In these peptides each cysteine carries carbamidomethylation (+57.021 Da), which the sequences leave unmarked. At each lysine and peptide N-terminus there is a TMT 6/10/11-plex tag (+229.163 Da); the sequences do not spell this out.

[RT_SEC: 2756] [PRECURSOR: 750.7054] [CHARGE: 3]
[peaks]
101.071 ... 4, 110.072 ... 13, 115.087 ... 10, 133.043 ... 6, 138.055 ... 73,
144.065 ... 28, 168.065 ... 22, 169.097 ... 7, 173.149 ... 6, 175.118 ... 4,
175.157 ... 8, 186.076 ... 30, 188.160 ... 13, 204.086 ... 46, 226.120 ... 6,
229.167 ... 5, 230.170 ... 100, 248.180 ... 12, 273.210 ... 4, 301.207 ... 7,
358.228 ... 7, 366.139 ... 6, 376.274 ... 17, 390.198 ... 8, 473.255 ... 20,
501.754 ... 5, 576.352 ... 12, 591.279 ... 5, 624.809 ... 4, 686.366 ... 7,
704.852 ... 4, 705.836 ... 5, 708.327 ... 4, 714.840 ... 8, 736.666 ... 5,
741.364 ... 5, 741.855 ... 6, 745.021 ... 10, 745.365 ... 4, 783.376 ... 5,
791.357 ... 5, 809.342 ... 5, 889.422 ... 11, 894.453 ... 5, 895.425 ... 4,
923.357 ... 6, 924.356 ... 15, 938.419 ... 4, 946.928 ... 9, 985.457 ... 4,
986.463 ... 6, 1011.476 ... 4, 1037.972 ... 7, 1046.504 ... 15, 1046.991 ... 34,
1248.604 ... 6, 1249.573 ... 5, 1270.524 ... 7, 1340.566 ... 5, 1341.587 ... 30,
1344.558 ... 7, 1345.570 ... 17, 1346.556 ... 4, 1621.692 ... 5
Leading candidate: QDVNCRPQETCQEK
Estimated confidence: 75%
Alternative assignments: other (prob. 25%)
Ion assignments:
m/z 230.170: whole tag
m/z 473.255: b2
m/z 376.274: y1
m/z 889.422: y12(2+)
m/z 745.021: p-17(3+)
m/z 946.928: y13(2+)
m/z 358.228: b1
m/z 686.366: b4
m/z 133.043: imm(C(cam))
m/z 1248.604: y8
m/z 894.453: y5
m/z 501.754: b6(2+)
m/z 985.457: b6-17
m/z 938.419: y13-17(2+)
m/z 101.071: imm(Q)
m/z 624.809: y8(2+)

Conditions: Sample source (organism): Equus caballus. The sample: material: saliva; mixed conditions: acute abdominal disease and healthy horses with pooled internal standard. Proteins were cut into peptides with trypsin. For these measurements the instrument was Q Exactive Plus.